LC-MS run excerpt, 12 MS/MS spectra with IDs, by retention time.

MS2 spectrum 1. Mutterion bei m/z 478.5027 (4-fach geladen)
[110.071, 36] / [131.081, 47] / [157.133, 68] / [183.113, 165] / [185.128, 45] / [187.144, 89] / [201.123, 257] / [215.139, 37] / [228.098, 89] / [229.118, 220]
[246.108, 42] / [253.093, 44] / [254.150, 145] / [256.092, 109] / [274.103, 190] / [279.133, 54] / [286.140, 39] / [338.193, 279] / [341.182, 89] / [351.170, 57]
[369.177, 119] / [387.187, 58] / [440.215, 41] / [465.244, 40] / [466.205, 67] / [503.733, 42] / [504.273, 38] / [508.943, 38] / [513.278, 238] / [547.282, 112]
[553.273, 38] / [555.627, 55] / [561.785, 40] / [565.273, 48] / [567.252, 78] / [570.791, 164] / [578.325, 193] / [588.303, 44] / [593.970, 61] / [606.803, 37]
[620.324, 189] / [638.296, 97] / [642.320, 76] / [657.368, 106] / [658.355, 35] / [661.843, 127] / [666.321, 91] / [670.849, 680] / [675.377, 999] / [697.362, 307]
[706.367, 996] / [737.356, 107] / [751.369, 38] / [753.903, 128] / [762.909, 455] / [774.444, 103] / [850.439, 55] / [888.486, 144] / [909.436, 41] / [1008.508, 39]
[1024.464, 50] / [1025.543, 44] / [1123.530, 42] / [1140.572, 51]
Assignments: 578.33 -> y5, 675.38 -> y6 +P, 338.19 -> y6++, 774.44 -> y7 +V, 888.49 -> y8 +N, 1025.54 -> y9 +H, 513.28 -> y9++, 1140.57 -> y10 +D, 570.79 -> y10++, 620.32 -> y11++ +V, 670.85 -> y12++ +T, 706.37 -> y13++ +A, 762.91 -> y14++ +L, 508.94 -> y14+++, 229.12 -> b2 +LD, 286.14 -> b3 +G, 387.19 -> b4 +T, 657.37 -> y6-H2O, 658.36 -> y6-NH3, 504.27 -> y9-H2O++, 561.79 -> y10-H2O++, 661.84 -> y12-H2O++, 697.36 -> y13-H2O++, 753.90 -> y14-H2O++, 369.18 -> b4-H2O, 201.12 -> a2, 157.13 -> int(LA-CO), 185.13 -> int(LA), 187.14 -> int(TL-CO), 215.14 -> int(TL), 253.09 -> int(DH), 256.09 -> int(DGT-H2O), 274.10 -> int(DGT), 466.21 -> int(VDHN), 110.07 -> imm. H
First choice: LDGTLATVDHNVPTSSRK, secure
Precursor mass error: -2.1 ppm

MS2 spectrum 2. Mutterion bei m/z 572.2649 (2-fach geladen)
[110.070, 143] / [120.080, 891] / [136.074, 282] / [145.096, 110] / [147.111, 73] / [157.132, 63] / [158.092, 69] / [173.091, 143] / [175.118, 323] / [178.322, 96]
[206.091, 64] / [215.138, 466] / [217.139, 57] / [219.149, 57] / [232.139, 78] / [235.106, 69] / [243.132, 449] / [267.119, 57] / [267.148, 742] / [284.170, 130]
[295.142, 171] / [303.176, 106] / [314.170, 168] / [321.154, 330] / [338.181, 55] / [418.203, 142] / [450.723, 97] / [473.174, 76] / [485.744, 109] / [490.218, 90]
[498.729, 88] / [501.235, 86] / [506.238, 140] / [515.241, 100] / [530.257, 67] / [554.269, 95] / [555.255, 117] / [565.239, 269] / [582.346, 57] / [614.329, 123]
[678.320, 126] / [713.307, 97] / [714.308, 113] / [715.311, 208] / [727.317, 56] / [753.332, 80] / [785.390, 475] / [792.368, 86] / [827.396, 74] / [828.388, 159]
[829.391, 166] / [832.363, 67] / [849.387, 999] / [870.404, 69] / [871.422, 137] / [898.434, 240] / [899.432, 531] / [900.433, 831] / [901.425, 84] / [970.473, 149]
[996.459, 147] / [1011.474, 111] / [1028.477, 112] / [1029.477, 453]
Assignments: 175.12 -> y1 +R, 232.14 -> y2 +G, 303.18 -> y3 +A, 418.20 -> y4 +D, 565.24 -> y5 +M(+15.99), 678.32 -> y6 +L, 792.37 -> y7 +N, 849.39 -> y8 +G, 996.46 -> y9 +F, 498.73 -> y9++, 295.14 -> b2 +FF, 158.09 -> y1-NH3, 501.24 -> y5-CH4SO, 785.39 -> y8-CH4SO, 832.36 -> y8-NH3, 490.22 -> y9-NH3++, 267.15 -> a2, 120.08 -> imm. F
First choice: FFGNLM(+15.99)DAGR, secure
Precursor mass error: -2.3 ppm

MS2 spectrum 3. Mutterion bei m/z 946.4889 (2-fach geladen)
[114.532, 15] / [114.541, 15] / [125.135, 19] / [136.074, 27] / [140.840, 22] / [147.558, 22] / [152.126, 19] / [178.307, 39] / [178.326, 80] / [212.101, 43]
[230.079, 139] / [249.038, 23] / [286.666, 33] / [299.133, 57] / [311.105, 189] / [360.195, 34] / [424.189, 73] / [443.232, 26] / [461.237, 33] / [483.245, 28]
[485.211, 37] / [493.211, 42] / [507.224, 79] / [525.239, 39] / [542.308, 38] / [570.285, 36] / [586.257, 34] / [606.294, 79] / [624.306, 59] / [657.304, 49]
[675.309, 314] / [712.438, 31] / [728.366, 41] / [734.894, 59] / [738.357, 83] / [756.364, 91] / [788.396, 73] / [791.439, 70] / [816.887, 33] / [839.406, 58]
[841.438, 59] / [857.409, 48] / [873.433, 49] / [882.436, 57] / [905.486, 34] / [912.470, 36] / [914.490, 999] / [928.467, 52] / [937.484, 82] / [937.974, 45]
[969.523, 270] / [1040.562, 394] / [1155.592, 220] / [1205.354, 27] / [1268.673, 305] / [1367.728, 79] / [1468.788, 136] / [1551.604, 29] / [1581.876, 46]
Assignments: 969.52 -> y8, 1040.56 -> y9 +A, 1155.59 -> y10 +D, 1268.67 -> y11 +I, 1367.73 -> y12 +V, 1468.79 -> y13 +T, 734.89 -> y13++, 1581.88 -> y14 +I, 791.44 -> y14++, 311.11 -> b2 +YM(+15.99), 424.19 -> b3 +I, 525.24 -> b4 +T, 624.31 -> b5 +V, 816.89 -> b14++, 873.43 -> b15++ +I, 461.24 -> b4-CH4SO, 507.22 -> b4-H2O, 606.29 -> b5-H2O, 914.49 -> p-CH4SO++, 937.48 -> p-H2O++, 937.97 -> p-NH3++, 136.07 -> imm. Y
First choice: YM(+15.99)ITVIDAPGHRDFIK, secure
Precursor mass error: -1.6 ppm

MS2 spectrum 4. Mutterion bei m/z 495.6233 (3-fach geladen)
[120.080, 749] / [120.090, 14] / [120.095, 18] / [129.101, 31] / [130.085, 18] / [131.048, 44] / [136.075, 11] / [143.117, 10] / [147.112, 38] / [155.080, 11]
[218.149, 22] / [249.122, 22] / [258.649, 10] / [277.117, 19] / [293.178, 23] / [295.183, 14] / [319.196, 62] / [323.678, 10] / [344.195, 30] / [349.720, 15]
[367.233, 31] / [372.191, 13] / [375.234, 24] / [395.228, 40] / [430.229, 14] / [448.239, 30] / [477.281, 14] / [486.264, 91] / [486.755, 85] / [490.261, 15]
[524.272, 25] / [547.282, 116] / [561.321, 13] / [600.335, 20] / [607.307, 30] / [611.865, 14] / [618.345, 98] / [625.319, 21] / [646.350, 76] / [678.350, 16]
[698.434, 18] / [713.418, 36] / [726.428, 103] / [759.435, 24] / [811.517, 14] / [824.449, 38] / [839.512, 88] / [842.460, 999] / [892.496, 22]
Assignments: 375.23 -> y3 +ISR, 490.26 -> y4 +D, 547.28 -> y5 +G, 646.35 -> y6 +V, 323.68 -> y6++, 759.44 -> y7 +I, 611.87 -> y11++, 258.65 -> b4++, 726.43 -> b6 +PI, 839.51 -> b7 +I, 698.43 -> a6, 811.52 -> a7, 136.08 -> imm. Y
First choice: YVRPPIIVGDISR, probable
Precursor mass error: -2.0 ppm

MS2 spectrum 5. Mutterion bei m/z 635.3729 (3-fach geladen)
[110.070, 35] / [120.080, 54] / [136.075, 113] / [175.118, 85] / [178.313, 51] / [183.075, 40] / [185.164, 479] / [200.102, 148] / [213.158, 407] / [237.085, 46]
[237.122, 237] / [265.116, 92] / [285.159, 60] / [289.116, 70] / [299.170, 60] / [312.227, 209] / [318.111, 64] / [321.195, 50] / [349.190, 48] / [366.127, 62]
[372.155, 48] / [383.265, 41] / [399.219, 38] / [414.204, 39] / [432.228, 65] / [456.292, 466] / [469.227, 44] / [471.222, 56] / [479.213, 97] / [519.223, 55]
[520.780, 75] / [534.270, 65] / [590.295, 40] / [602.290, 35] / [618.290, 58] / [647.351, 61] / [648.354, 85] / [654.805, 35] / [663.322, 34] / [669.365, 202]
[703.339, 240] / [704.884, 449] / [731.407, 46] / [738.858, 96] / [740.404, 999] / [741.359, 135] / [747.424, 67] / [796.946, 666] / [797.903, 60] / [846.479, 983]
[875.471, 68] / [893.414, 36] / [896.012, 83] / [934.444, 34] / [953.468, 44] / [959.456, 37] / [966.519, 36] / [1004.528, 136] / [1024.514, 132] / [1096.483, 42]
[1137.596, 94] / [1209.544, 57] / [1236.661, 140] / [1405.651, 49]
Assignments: 175.12 -> y1 +R, 456.29 -> y4 +PAL, 669.37 -> y12++, 704.88 -> y13++ +A, 740.40 -> y14++ +A, 796.95 -> y15++ +I, 846.48 -> y16++ +V, 896.01 -> y17++ +V, 213.16 -> b2 +IV, 312.23 -> b3 +V, 185.16 -> a2, 299.17 -> int(NAI), 383.27 -> int(VVIA)
First choice: IVVIAATNRPNAIDPALR, secure
Precursor mass error: -1.8 ppm

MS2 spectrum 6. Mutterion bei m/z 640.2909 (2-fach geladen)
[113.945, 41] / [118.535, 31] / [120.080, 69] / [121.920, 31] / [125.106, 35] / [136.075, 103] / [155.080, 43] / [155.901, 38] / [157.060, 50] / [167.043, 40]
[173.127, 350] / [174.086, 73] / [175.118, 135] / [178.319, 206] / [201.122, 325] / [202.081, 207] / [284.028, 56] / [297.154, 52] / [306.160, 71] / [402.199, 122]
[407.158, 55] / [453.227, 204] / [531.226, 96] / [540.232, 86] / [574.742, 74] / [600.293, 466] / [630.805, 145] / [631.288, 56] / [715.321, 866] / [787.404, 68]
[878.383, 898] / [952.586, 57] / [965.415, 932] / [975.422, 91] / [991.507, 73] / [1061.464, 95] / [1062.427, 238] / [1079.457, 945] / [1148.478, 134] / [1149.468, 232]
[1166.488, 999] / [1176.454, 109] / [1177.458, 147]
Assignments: 175.12 -> y1 +R, 306.16 -> y2 +M, 453.23 -> y3 +F, 600.29 -> y4 +F, 715.32 -> y5 +D, 878.38 -> y6 +Y, 965.42 -> y7 +S, 1079.46 -> y8 +N, 540.23 -> y8++, 1166.49 -> y9 +S, 201.12 -> b2 +LS, 402.20 -> b4 +NS, 1062.43 -> y8-NH3, 531.23 -> y8-H2O++, 1148.48 -> y9-H2O, 1149.47 -> y9-NH3, 574.74 -> y9-H2O++, 297.15 -> b3-H2O, 173.13 -> a2, 631.29 -> p-H2O++, 174.09 -> int(SN-CO), 202.08 -> int(SN), 120.08 -> imm. F, 136.08 -> imm. Y
First choice: LSNSYDFFMR, secure
Precursor mass error: -2.4 ppm

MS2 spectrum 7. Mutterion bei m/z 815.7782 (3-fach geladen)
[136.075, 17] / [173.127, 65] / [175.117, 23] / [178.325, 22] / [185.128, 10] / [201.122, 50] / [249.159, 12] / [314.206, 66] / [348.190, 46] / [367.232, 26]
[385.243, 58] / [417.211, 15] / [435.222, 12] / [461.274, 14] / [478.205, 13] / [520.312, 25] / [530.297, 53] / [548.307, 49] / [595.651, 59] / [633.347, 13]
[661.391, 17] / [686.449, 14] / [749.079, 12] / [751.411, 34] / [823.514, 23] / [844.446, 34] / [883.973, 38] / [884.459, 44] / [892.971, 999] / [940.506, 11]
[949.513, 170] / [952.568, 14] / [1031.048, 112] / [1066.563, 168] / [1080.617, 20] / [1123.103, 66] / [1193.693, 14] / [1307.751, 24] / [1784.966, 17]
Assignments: 175.12 -> y1 +R, 686.45 -> y6, 823.51 -> y7 +H, 952.57 -> y8 +E, 1080.62 -> y9 +Q, 1193.69 -> y10 +L, 1307.75 -> y11 +N, 751.41 -> y13++ +GH, 844.45 -> y15++ +GE, 892.97 -> y16++ +P, 949.51 -> y17++ +I, 1031.05 -> y18++ +Y, 1066.56 -> y19++ +A, 1123.10 -> y20++ +I, 201.12 -> b2 +SI, 314.21 -> b3 +I, 385.24 -> b4 +A, 548.31 -> b5 +Y, 661.39 -> b6 +I, 883.97 -> y16-H2O++, 884.46 -> y16-NH3++, 940.51 -> y17-H2O++, 367.23 -> b4-H2O, 530.30 -> b5-H2O, 173.13 -> a2, 520.31 -> a5, 185.13 -> int(IA), 348.19 -> int(IAY), 461.27 -> int(IIAY), 478.21 -> int(PGEGH), 136.08 -> imm. Y
First choice: SIIAYIPGEGHNLQEHSVVLIR, secure
Precursor mass error: -2.0 ppm

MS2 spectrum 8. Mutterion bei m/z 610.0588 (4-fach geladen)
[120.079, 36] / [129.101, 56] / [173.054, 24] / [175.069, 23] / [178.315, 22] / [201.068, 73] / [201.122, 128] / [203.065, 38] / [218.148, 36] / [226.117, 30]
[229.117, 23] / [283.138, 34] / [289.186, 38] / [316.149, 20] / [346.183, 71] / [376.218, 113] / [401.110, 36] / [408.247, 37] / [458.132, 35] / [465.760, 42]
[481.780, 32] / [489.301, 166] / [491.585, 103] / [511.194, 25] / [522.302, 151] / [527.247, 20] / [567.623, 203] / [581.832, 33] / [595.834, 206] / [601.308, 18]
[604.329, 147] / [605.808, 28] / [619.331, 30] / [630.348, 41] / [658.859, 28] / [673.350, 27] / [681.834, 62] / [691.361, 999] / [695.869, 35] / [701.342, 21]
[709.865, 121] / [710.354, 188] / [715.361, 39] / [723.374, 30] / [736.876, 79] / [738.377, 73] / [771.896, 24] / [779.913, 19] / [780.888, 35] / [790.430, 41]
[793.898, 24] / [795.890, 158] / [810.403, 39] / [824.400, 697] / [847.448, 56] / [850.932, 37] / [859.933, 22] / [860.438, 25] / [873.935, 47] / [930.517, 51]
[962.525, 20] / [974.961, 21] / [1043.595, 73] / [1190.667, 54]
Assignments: 218.15 -> y2 +AK, 289.19 -> y3 +A, 376.22 -> y4 +S, 489.30 -> y5 +L, 604.33 -> y6 +D, 691.36 -> y7 +S, 346.18 -> y7++, 790.43 -> y8 +V, 847.45 -> y9 +G, 229.12 -> b2 +DL, 619.33 -> b5 +PHR, 930.52 -> b8 +PTI, 465.76 -> b8++, 1043.60 -> b9 +L, 522.30 -> b9++, 1190.67 -> b10 +F, 595.83 -> b10++, 709.87 -> b11++ +C(+125.05), 738.38 -> b12++ +G, 795.89 -> b13++ +D, 824.40 -> b14++ +G, 873.94 -> b15++ +V, 974.96 -> b17++ +SD, 129.10 -> y1-H2O, 673.35 -> y7-H2O, 201.12 -> a2, 605.81 -> p-NH3++++, 173.05 -> int(GD), 175.07 -> int(SD-CO), 203.07 -> int(SD), 316.15 -> int(SDL), 401.11 -> int(C(+125.05)GD), 458.13 -> int(C(+125.05)GDG), 120.08 -> imm. F
First choice: DLPHRPTILFC(+125.05)GDGVSDLSAAK, secure
Precursor mass error: -1.9 ppm

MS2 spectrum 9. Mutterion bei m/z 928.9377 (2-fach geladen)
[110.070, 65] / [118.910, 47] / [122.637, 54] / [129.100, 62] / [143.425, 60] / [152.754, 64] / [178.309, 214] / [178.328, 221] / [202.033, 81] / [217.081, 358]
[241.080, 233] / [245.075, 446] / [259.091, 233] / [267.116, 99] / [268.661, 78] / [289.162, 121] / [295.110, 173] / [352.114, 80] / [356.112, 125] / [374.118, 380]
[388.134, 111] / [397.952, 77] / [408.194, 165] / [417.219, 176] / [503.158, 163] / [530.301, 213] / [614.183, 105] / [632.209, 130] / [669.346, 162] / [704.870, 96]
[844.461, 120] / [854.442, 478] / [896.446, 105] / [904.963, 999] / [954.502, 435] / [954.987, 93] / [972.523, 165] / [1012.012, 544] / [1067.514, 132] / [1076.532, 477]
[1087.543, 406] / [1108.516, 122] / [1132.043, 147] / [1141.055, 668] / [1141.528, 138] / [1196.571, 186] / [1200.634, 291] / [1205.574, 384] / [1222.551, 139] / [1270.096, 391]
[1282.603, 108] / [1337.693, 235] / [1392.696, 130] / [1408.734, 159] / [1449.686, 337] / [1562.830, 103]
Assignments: 1108.52 -> y9, 1222.55 -> y10 +N, 1449.69 -> y13 +GGL, 295.11 -> b2 +M(+15.99)F, 408.19 -> b3 +I, 267.12 -> a2
First choice: M(+15.99)FIGGLNWDTTDETLK, probable
Precursor mass error: -2.9 ppm

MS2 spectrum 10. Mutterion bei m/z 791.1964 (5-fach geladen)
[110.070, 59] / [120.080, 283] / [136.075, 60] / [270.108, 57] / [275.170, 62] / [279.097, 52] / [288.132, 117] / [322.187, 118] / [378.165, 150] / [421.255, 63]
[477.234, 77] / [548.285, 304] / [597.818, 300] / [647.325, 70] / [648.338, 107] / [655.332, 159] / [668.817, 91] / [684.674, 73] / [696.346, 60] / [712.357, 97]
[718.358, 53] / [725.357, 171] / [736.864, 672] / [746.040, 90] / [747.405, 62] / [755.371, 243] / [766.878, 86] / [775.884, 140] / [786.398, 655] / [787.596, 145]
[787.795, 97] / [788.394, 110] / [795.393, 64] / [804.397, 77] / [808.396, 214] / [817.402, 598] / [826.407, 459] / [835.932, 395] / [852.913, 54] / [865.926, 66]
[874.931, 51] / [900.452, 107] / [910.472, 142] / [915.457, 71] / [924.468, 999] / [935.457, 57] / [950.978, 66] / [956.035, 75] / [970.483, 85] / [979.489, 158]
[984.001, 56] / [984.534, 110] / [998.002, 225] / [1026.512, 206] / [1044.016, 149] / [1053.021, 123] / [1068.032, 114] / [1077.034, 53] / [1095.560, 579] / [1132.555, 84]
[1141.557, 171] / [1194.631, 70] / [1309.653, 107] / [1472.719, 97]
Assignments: 275.17 -> y2 +QK, 648.34 -> y5 +LME, 747.41 -> y6 +V, 1095.56 -> y9 +PNH, 548.29 -> y9++, 1194.63 -> y10 +V, 597.82 -> y10++, 1309.65 -> y11 +D, 655.33 -> y11++, 1472.72 -> y12 +Y, 736.86 -> y12++, 786.40 -> y13++ +V, 835.93 -> y14++ +V, 900.45 -> y15++ +E, 950.98 -> y16++ +T, 979.49 -> y17++ +G, 1053.02 -> y18++ +F, 322.19 -> b3 +LAH, 421.26 -> b4 +V, 935.46 -> b9, 668.82 -> b12++ +YTH, 725.36 -> b13++ +L, 775.88 -> b14++ +T, 826.41 -> b15++ +T, 874.93 -> b16++ +P, 924.47 -> b17++ +V, 998.00 -> b18++ +F, 1026.51 -> b19++ +G, 684.67 -> b19+++, 1077.03 -> b20++ +T, 718.36 -> b20+++, 1141.56 -> b21++ +E, 970.48 -> y17-H2O++, 1044.02 -> y18-H2O++, 766.88 -> b14-H2O++, 817.40 -> b15-H2O++, 865.93 -> b16-H2O++, 915.46 -> b17-H2O++, 1068.03 -> b20-H2O++, 1132.56 -> b21-H2O++, 787.60 -> p-H2O^5, 787.80 -> p-NH3^5, 279.10 -> int(YD), 378.17 -> int(VYD), 477.23 -> int(VVYD), 110.07 -> imm. H, 120.08 -> imm. F, 136.08 -> imm. Y
First choice: LAHVNAEEAYTHLTTPVFGTEVVYDVPNHVLMEQK, secure
Precursor mass error: -1.4 ppm

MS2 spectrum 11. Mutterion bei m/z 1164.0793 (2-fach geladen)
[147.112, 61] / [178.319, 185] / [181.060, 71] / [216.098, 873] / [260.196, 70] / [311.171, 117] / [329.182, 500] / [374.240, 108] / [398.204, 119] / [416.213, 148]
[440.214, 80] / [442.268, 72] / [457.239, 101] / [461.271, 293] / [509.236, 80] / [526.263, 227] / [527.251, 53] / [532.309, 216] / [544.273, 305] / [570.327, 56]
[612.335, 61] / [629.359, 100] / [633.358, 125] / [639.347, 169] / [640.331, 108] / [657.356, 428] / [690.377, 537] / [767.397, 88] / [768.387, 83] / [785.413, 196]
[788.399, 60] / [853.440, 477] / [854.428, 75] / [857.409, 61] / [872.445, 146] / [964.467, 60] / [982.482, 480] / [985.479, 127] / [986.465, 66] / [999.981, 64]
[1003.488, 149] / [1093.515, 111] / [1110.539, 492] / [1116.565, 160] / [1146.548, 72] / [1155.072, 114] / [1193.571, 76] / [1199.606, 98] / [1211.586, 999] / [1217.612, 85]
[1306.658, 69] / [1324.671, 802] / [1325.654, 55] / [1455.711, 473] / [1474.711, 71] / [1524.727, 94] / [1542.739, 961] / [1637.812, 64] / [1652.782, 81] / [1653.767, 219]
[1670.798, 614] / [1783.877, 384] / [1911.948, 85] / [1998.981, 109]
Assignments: 147.11 -> y1 +K, 260.20 -> y2 +I, 374.24 -> y3 +N, 461.27 -> y4 +S, 532.31 -> y5 +A, 633.36 -> y6 +T, 690.38 -> y7 +G, 853.44 -> y8 +Y, 982.48 -> y9 +E, 1110.54 -> y10 +Q, 1211.59 -> y11 +T, 1324.67 -> y12 +L, 1455.71 -> y13 +M, 1542.74 -> y14 +S, 1670.80 -> y15 +Q, 1783.88 -> y16 +L, 1911.95 -> y17 +Q, 1998.98 -> y18 +S, 999.98 -> y18++, 216.10 -> b2 +SQ, 329.18 -> b3 +I, 416.21 -> b4 +S, 544.27 -> b5 +Q, 657.36 -> b6 +L, 785.41 -> b7 +Q, 872.45 -> b8 +S, 1003.49 -> b9 +M, 1116.57 -> b10 +L, 1217.61 -> b11 +T, 1474.71 -> b13 +QE, 964.47 -> y9-H2O, 1093.52 -> y10-NH3, 1193.57 -> y11-H2O, 1306.66 -> y12-H2O, 1524.73 -> y14-H2O, 1652.78 -> y15-H2O, 1653.77 -> y15-NH3, 311.17 -> b3-H2O, 398.20 -> b4-H2O, 526.26 -> b5-H2O, 527.25 -> b5-NH3, 639.35 -> b6-H2O, 640.33 -> b6-NH3, 767.40 -> b7-H2O, 768.39 -> b7-NH3, 854.43 -> b8-H2O, 985.48 -> b9-H2O, 986.47 -> b9-NH3, 1199.61 -> b11-H2O, 629.36 -> a6, 1155.07 -> p-H2O++, 442.27 -> int(ISQL), 457.24 -> int(QISQ)
First choice: SQISQLQSMLTQEYGTASNIK, secure
Precursor mass error: -1.5 ppm

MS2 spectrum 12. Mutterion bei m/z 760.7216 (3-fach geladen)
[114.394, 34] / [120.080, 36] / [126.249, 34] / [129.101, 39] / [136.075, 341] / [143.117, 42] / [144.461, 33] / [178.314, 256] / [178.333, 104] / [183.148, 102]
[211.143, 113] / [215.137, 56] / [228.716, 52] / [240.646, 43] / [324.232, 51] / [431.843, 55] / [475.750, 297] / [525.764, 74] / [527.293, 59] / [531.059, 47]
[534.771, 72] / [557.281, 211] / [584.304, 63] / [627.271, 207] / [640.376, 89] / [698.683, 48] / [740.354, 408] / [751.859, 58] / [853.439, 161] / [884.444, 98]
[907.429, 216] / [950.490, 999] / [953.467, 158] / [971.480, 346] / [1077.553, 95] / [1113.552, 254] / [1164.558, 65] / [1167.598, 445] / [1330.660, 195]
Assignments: 627.27 -> y5, 740.35 -> y6 +I, 853.44 -> y7 +I, 950.49 -> y8 +P, 475.75 -> y8++, 1113.55 -> y9 +Y, 557.28 -> y9++, 527.29 -> b4, 640.38 -> b5 +I, 884.44 -> b7 +ED, 971.48 -> b8 +S, 534.77 -> b9++ +P, 1167.60 -> b10 +V, 584.30 -> b10++, 1330.66 -> b11 +Y, 953.47 -> b8-H2O, 525.76 -> b9-H2O++, 183.15 -> int(PI-CO), 211.14 -> int(PI), 136.08 -> imm. Y
First choice: YLHIIEDSPVYPIIYDSSR, secure
Precursor mass error: -1.9 ppm

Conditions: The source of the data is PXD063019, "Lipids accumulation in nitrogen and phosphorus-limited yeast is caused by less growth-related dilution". Organisms in this study: Yarrowia lipolytica and Rhodotorula toruloides. The sample: strain: IFO0880; material: cells; method: label-free data-dependent acquisition, Orbitrap Fusion Lumos. enzyme=trypsin. Which fragmentation method? HCD.